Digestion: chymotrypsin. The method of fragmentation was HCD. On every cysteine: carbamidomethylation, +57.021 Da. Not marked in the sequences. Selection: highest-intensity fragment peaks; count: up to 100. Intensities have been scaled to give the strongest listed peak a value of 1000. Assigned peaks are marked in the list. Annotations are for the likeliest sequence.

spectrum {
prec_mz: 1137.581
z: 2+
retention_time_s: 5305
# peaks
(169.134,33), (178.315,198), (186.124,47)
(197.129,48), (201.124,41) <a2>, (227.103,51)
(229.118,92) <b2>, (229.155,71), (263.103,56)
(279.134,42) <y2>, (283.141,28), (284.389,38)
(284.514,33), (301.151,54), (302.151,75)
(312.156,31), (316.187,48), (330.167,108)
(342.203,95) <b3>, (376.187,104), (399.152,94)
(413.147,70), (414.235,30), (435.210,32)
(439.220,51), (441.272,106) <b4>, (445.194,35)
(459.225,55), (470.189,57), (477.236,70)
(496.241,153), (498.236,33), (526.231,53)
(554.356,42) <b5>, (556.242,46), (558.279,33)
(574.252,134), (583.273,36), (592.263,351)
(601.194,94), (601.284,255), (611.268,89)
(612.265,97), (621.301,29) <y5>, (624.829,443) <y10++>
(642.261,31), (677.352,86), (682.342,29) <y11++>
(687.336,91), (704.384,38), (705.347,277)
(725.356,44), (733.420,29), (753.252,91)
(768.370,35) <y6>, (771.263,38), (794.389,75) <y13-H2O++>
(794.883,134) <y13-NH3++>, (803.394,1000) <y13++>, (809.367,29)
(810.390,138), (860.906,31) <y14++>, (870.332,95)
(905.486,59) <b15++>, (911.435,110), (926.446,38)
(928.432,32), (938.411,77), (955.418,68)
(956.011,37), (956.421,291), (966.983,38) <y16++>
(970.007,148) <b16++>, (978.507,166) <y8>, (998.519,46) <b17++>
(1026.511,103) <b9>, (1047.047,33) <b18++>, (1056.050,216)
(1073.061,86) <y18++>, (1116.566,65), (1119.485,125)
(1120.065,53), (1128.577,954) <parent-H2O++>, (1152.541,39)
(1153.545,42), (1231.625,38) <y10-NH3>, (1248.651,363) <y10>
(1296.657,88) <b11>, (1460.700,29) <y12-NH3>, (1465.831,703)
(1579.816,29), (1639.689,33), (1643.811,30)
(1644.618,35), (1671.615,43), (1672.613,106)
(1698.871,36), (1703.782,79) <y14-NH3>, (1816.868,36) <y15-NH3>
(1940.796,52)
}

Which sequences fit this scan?
  EVIVIDQNDNRPIFREGPY (prob. 99%)

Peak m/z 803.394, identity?
m/z 803.394 is identified as y13++, representing the last 13 residues (QNDNRPIFREGPY), charge 2+.